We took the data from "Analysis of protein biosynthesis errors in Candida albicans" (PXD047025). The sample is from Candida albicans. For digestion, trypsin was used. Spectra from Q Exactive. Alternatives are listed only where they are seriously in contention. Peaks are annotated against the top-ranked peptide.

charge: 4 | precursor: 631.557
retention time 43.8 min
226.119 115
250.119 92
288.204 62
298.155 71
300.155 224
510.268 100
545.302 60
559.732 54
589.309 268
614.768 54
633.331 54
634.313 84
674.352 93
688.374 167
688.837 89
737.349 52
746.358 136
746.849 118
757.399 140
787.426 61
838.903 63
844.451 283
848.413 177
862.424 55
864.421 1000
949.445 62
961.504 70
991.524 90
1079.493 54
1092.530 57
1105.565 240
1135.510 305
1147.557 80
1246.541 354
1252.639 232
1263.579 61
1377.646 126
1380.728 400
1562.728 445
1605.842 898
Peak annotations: 300.155 -> int(LAD) | 589.309 -> b5 | 688.374 -> b6 | 688.837 -> y11 2+ | 737.349 -> y12-H2O 2+ | 746.358 -> y12 2+ | 848.413 -> b7 | 862.424 -> y6 | 961.504 -> b8 | 1135.510 -> y9 | 1147.557 -> b10 | 1246.541 -> y10-NH3 | 1263.579 -> y10 | 1562.728 -> y13
Candidate sequences:
- GRVFEVC(cam)LADLQGSEDH(cam)SYRK, probability 20%
- GRVFEVC(cam)LADLQGSED(cam)HSYRK, probability 15%
- another sequence or form, probability 65%
Neutral mass: 2522.199 Da